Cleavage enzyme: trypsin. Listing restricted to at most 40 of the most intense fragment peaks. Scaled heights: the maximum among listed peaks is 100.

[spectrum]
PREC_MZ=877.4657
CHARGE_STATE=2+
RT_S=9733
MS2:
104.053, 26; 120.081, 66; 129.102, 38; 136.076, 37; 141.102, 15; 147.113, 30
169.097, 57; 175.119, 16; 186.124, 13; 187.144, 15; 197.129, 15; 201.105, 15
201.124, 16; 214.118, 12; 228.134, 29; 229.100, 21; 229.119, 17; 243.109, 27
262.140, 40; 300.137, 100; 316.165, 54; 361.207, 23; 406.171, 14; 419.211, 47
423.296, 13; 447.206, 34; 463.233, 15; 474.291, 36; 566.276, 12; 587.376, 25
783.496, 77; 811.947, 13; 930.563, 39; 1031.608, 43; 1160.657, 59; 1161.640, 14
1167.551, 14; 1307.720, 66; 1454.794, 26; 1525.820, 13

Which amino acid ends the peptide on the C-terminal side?
K, lysine.

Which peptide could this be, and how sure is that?
MPAFFETFPVILVDK - 99%

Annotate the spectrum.
147.11 (y1), 262.14 (y2), 361.21 (y3), 474.29 (y4), 587.38 (y5), 783.50 (y7), 930.56 (y8), 1031.61 (y9), 1160.66 (y10), 1307.72 (y11), 1454.79 (y12), 1525.82 (y13), 811.95 (y14(2+)), 229.10 (b2), 300.14 (b3), 447.21 (b4), 1167.55 (b10), 129.10 (y1-H2O), 201.11 (a2), 419.21 (a4), 141.10 (internal PA-CO), 169.10 (internal PA), 197.13 (internal PV), 316.17 (internal PAF), 423.30 (internal PVIL), 463.23 (internal PAFF), 104.05 (imm. M), 120.08 (imm. F)